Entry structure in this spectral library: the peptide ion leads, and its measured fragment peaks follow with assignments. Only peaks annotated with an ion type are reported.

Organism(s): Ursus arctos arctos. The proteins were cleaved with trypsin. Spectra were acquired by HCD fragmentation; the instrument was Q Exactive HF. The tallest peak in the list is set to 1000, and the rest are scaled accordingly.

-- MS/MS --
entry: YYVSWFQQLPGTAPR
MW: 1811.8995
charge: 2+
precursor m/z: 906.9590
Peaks
	136.076,378 <imm. Y>
	159.092,147 <imm. W>
	175.120,88 <y1>
	272.173,111 <y2>
	274.121,113 <internal SW>
	276.134,49 <internal FQ>
	299.140,529 <a2>
	327.134,469 <b2>
	343.210,69 <y3>
	403.175,51 <internal SWF-H2O>
	421.191,41 <internal SWF>
	426.202,71 <b3>
	495.227,70 <b4-H2O>
	501.275,51 <y5>
	513.233,73 <b4>
	581.308,48 <y6-NH3>
	598.333,1000 <y6>
	681.307,53 <b5-H2O>
	711.416,261 <y7>
	822.443,51 <y8-NH3>
	839.479,297 <y8>
	967.533,404 <y9>
	1114.603,630 <y10>
	1300.682,249 <y11>
	1387.716,508 <y12>
	1486.774,135 <y13>
Probability: 99%